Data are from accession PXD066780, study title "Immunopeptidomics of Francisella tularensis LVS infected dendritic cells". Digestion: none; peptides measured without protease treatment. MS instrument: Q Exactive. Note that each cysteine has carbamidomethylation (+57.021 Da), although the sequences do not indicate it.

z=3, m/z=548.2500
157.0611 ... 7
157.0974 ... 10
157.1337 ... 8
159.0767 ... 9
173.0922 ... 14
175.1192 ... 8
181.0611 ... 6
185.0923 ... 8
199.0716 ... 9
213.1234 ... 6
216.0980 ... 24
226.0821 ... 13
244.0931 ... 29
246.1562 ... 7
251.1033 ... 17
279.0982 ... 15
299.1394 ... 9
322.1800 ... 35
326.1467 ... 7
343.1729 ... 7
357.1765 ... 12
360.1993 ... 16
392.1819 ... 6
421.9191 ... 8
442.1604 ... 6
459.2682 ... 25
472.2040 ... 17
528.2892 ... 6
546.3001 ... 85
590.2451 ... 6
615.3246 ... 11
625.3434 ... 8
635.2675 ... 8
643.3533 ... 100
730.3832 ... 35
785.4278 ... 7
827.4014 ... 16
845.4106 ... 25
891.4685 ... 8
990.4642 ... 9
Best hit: NELDYYDSPSVNAR
Estimated probability: 99%
Modified residues: none | Elemental formula: C70H103N19O27 | Precursor error: +0.7 ppm | Intensity explained: 83% | Cleavages seen: 12 of 13 | Order taken from the database: N1-E2
Assignments: 157.0974 int SP-CO | 175.1192 y1 | 185.0923 int SP | 216.0980 a2 | 226.0821 b2-H2O | 244.0931 b2 | 246.1562 y2 | 251.1033 int DY-CO | 279.0982 int DY | 322.1800 y6++ | 343.1729 y3-NH3 | 357.1765 b3 | 360.1993 y3 | 392.1819 int LDY | 442.1604 int DYY | 459.2682 y4 | 472.2040 b4 | 528.2892 y5-H2O | 546.3001 y5 | 625.3434 y6-H2O | 635.2675 b5 | 643.3533 y6 | 730.3832 y7 | 827.4014 y8-H2O | 845.4106 y8 | 990.4642 y9-H2O